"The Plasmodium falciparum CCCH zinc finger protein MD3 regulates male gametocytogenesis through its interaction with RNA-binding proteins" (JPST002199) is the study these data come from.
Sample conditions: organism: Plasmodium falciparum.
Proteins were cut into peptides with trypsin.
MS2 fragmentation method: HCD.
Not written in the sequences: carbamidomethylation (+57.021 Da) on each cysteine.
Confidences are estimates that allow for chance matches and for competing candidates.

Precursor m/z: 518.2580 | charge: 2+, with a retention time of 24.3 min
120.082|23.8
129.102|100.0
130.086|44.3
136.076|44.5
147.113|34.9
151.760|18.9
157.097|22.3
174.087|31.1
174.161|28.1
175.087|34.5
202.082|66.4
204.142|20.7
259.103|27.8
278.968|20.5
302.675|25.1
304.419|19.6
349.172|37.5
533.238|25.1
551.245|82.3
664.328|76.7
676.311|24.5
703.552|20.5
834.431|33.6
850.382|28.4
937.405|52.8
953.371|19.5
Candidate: NSGIIW(ox)SDK [good, 90%]
Modified residues: oxidation on W6; Molecular formula: C45H70N12O16; Theoretical neutral mass: 1034.5033 Da; Precursor mass error: -1.8 ppm; Intensity explained: 58%; Backbone bonds with an ion: 6 of 8; Order taken from the database: N1-S2, S7-D8
Peak identities:
120.082|23.8 "?"
129.102|100.0 "y1-H2O"
130.086|44.3 "y1-NH3"
136.076|44.5 "?"
147.113|34.9 "y1"
151.760|18.9 "?"
157.097|22.3 "?"
174.087|31.1 "a2"
174.161|28.1 "?"
175.087|34.5 "?"
202.082|66.4 "b2"
204.142|20.7 "?"
259.103|27.8 "b3"
278.968|20.5 "?"
302.675|25.1 "?"
304.419|19.6 "?"
349.172|37.5 "y3"
533.238|25.1 "y4-H2O"
551.245|82.3 "y4"
664.328|76.7 "y5"
676.311|24.5 "?"
703.552|20.5 "?"
834.431|33.6 "y7"
850.382|28.4 "?"
937.405|52.8 "?"
953.371|19.5 "?"